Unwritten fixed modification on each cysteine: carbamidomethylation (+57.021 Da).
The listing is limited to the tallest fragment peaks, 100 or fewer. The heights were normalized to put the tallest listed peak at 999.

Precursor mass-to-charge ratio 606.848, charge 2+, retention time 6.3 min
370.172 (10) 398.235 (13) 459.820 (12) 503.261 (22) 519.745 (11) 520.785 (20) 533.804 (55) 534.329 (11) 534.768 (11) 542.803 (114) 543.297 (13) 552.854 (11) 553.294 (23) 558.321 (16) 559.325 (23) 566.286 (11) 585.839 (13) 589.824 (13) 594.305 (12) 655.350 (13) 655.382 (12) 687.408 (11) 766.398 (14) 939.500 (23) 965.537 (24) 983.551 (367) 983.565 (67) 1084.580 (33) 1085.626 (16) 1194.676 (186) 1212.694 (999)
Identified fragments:
precursor	1212.694
y10	983.551
y11(2+)	542.803
b11(2+)	533.804
y11	1084.580
y10-H2O	965.537
y6	558.321
b4	398.235
b6	655.382
Sequence: KTPAEKPATAAK (prob. 75%)
Observed mass: 1211.681 Da

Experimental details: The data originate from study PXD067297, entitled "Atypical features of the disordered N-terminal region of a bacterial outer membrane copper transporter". Sampled organism(s): Caulobacter vibrioides NA1000. Experimental condition: strain: NA1000; medium: PYE. Digestion enzyme: trypsin. The measurements were made on timsTOF Pro.